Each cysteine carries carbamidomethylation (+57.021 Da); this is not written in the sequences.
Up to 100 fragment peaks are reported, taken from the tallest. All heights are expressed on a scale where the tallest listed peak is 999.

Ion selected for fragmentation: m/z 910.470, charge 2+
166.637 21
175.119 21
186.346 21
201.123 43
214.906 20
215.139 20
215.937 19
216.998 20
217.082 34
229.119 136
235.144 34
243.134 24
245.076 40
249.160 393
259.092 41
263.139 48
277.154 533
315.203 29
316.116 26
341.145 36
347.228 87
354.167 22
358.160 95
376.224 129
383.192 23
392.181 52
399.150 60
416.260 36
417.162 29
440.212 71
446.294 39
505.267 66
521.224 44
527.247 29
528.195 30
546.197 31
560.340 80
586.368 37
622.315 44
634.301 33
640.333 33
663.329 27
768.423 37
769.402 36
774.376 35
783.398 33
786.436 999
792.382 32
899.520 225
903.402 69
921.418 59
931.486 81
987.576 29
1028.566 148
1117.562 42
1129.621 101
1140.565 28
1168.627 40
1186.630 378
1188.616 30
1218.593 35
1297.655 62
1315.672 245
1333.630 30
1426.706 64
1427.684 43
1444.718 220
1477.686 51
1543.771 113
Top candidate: IYVEEGTEIPENVSLK (near certain, 99%)
PTMs: none; Calculated monoisotopic mass: 1818.9251 Da; Explained intensity: 85%; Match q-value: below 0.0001; Source protein: Mannose-1-phosphate guanyltransferase (mpg, O66933); Location: 252-267; Organism: Aquifex aeolicus
Fragment annotation: {"347.228": "y3", "446.294": "y4", "560.340": "y5", "786.436": "y7", "899.520": "y8", "1028.566": "y9", "1129.621": "y10", "1186.630": "y11", "1315.672": "y12", "1444.718": "y13", "1543.771": "y14", "277.154": "b2", "376.224": "b3", "505.267": "b4", "634.301": "b5", "792.382": "b7", "921.418": "b8", "768.423": "y7-H2O", "769.402": "y7-NH3", "1168.627": "y11-H2O", "1297.655": "y12-H2O", "1426.706": "y13-H2O", "1427.684": "y13-NH3", "774.376": "b7-H2O", "903.402": "b8-H2O", "249.160": "a2", "201.123": "int SL", "215.139": "int EI-CO", "229.119": "int VE", "235.144": "int YV-CO", "243.134": "int EI", "259.092": "int EE", "263.139": "int YV", "316.116": "int EEG", "341.145": "int PEN", "358.160": "int VEE", "392.181": "int YVE", "417.162": "int EEGT", "440.212": "int PENV", "521.224": "int YVEE", "527.247": "int PENVS", "640.333": "int PENVSL"}
Probably mixed in: DEVGSDTWSEEGIIQR, 2+, precursor 910.92. Ions: y1 175.119, b2 245.076, y3 416.260, y5 586.368, y8 931.486, y9 1117.562, y11 1333.630, y13 1477.686

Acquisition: Organism: Aquifex aeolicus. The digestion used trypsin. The instrument was Q Exactive, and the fragmentation method was HCD.